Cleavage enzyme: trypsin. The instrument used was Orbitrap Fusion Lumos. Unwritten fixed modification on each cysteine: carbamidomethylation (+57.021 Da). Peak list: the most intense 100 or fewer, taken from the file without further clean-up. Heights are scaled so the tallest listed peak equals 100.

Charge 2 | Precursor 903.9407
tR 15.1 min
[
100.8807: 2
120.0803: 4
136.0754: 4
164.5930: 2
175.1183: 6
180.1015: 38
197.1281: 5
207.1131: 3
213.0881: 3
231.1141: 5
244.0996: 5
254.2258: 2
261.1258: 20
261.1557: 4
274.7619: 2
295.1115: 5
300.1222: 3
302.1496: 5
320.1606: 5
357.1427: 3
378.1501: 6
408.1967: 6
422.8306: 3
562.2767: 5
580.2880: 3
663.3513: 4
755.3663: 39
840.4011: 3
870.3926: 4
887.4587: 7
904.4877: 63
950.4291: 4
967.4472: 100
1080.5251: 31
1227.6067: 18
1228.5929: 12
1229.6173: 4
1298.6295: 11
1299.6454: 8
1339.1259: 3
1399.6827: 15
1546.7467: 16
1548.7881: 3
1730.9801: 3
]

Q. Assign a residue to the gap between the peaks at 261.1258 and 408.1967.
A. Here the gap is 147.0709, a match for phenylalanine (F) with its residue mass of 147.0684.

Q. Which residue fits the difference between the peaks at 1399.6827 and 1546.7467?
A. Between the peaks lies a gap of 147.0640, matching phenylalanine (F), for which the residue mass is 147.0684.

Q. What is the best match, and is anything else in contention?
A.
1. LM[+15.9949]FTAFLPDSTGSFTR	very high

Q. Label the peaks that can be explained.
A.
120.0803 → immonium F
175.1183 → y1
197.1281 → b2-CH4SO
213.0881 → internal PD
261.1258 → b2
295.1115 → internal M[+15.9949]F
302.1496 → internal FTA-H2O
320.1606 → internal FTA
408.1967 → b3
663.3513 → b6-CH4SO
755.3663 → y7
870.3926 → y8
950.4291 → y9-NH3
967.4472 → y9
1080.5251 → y10
1227.6067 → y11
1298.6295 → y12
1399.6827 → y13
1546.7467 → y14